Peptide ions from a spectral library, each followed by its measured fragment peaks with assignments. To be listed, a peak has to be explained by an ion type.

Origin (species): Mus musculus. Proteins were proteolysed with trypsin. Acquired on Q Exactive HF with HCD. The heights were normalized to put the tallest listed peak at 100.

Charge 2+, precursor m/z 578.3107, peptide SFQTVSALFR
120.081|52.1 [immonium F]
175.119|22.9 [y1]
207.112|100.0 [a2]
235.106|28.0 [b2]
322.187|8.0 [y2]
363.166|6.5 [b3]
435.268|6.8 [y3]
447.189|7.3 [b4-17]
452.255|18.8 [y8-18^2]
506.308|9.1 [y4]
593.339|41.6 [y5]
692.408|20.2 [y6]
793.457|32.3 [y7]
903.497|7.0 [y8-18]
904.489|8.0 [y8-17]
921.509|24.1 [y8]
Confidence: confident

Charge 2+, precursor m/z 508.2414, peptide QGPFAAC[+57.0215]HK
120.081|76.7 [immonium F]
129.102|98.7 [y1-18]
130.086|55.0 [y1-17]
133.042|22.1 [immonium C(cam)]
147.112|87.2 [y1]
158.092|53.8 [a2]
168.077|57.8 [b2-18]
169.060|22.7 [b2-17]
186.086|17.1 [b2]
266.112|87.5 [b3-17]
266.159|29.8 [y2-18]
284.170|44.8 [y2]
413.179|29.3 [b4-17]
415.700|49.5 [y7^2]
444.202|44.7 [y3]
499.235|73.3 [parent-18^2]
515.236|70.1 [y4]
554.266|20.2 [b6-18]
586.274|100.0 [y5]
733.344|48.4 [y6]
830.397|38.6 [y7]
Confidence: confident

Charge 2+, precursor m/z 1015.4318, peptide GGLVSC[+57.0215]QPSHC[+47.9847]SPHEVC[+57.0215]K
129.102|5.8 [y1-18]
147.112|4.4 [y1]
228.133|21.7 [b3]
235.120|6.9 [PH internal]
248.069|4.9 [SC[+57.0215] internal]
289.096|5.1 [C[+57.0215]Q internal]
289.132|5.6 [y2-18]
299.208|6.6 [a4]
307.143|46.5 [y2]
327.202|7.0 [b4]
364.162|5.9 [PHE internal]
376.128|4.9 [SC[+57.0215]Q internal]
406.211|20.4 [y3]
414.237|7.1 [b5]
463.231|5.4 [PHEV internal]
473.144|4.5 [PSHC[+47.9847] internal]
517.243|4.7 [y4-18]
535.255|12.0 [y4]
623.262|4.4 [PHEVC[+57.0215] internal]
672.310|13.1 [y5]
702.321|6.5 [b7]
720.290|4.8 [y12-17^2]
769.364|100.0 [y6]
852.334|15.3 [y14^2]
856.396|23.2 [y7]
1023.463|9.9 [b10]
1328.539|18.3 [y11]
Confidence: fairly confident